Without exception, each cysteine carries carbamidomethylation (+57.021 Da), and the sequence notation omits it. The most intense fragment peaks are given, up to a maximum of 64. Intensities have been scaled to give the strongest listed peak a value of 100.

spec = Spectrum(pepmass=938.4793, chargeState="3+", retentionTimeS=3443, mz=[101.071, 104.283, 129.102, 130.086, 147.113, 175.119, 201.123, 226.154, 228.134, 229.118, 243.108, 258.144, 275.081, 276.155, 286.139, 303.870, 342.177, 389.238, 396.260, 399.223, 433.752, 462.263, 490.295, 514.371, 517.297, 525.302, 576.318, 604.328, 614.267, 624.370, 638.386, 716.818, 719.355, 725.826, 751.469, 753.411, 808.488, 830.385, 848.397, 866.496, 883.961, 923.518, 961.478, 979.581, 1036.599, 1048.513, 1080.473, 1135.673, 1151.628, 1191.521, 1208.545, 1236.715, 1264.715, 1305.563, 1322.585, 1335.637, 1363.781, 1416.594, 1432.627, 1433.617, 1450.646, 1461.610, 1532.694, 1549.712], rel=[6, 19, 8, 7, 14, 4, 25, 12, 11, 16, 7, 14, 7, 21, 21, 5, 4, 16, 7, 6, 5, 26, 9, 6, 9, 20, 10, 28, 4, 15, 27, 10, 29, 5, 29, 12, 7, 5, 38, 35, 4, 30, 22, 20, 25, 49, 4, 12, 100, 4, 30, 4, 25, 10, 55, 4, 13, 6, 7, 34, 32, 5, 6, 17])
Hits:
  DLPKAVELLGDIVQNCSLEDSQIEK 0.99
Mods: only the fixed ones | Precursor error: -0.1 ppm | Measured neutral mass: 2812.416 Da | Order taken from the database: D1-L2, P3-A5
Assigned peaks: {"101.071": "imm. Q", "129.102": "y1-18", "130.086": "y1-17", "147.113": "y1", "201.123": "a2", "226.154": "internal PK", "228.134": "internal VQ", "229.118": "b2", "243.108": "internal QN", "258.144": "y2-18", "275.081": "internal NC", "276.155": "y2", "286.139": "internal LGD", "342.177": "internal VQN", "389.238": "y3", "396.260": "internal PKAV", "399.223": "internal LLGD", "433.752": "b8^2", "490.295": "b9^2", "517.297": "y4", "525.302": "b5", "576.318": "b11^2", "604.328": "y5", "624.370": "b6", "638.386": "internal PKAVEL", "716.818": "y12-18^2", "719.355": "y6", "725.826": "y12^2", "753.411": "b7", "830.385": "y7-18", "848.397": "y7", "866.496": "b8", "961.478": "y8", "979.581": "b9", "1036.599": "b10", "1048.513": "y9", "1151.628": "b11", "1191.521": "y10-17", "1208.545": "y10", "1236.715": "a12", "1264.715": "b12", "1305.563": "y11-17", "1322.585": "y11", "1363.781": "b13", "1432.627": "y12-18", "1433.617": "y12-17", "1450.646": "y12", "1532.694": "y13-17", "1549.712": "y13"}

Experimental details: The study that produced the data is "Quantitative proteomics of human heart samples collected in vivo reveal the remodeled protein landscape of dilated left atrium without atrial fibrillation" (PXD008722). The sample originates from Homo sapiens. Sample conditions: material: right atrium biopsy; clinical group: mitral valve regurgitation; fraction: 1. Digestion was done with trypsin. The instrument in this experiment was Q Exactive; ions were fragmented by HCD.